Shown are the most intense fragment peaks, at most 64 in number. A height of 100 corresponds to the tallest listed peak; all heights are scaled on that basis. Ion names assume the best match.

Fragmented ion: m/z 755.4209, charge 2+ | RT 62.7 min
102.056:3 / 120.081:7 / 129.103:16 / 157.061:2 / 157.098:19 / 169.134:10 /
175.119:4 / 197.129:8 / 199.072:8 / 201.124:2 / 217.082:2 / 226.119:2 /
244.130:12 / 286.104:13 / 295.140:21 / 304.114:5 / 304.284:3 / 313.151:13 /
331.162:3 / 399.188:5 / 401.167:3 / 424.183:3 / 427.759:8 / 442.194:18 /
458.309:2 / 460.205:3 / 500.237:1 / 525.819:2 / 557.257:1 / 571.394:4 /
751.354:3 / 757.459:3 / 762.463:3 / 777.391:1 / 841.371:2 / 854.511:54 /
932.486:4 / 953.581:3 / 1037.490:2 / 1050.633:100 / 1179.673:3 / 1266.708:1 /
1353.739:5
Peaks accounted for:
y1 +R 175.119
y4 +IAV 458.309
y5 +I 571.394
y7 +GE 757.459
y8 +P 854.511
y8(2+) 427.759
y9 +V 953.581
y10 +P 1050.633
y10(2+) 525.819
y11 +E 1179.673
y12 +S 1266.708
y13 +S 1353.739
b1 +[+43.0058]-I 157.098
b2 +S 244.130
b3 +S 331.162
b4 +E 460.205
b5 +P 557.257
b2-H2O 226.119
b3-H2O 313.151
b4-H2O 442.194
a1 129.103
int(PV-CO) 169.134
int(PV) 197.129
int(SE-H2O) 199.072
int(SE) 217.082
int(SSE-H2O) 286.104
int(SSE) 304.114
int(SSEP) 401.167
imm. E 102.056
Best match: [+43.0058]-ISSEPVPGEIIAVR, probability 99%
Calculated mass: 1508.8199 Da; Precursor error: +4.9 ppm; Bonds covered: 10 of 13; Species: Homo sapiens

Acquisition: The specimen is from Homo sapiens. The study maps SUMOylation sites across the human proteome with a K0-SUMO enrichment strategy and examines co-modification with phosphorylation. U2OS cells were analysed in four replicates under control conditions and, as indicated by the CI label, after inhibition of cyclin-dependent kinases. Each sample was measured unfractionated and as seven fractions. Sample details: strain: U2OS; material: cells; extract: SUMO-modified peptides enriched; method: Q Exactive HF, fractionated; fraction: fraction 3. The sample was digested using trypsin. The experiment used HCD for fragmentation.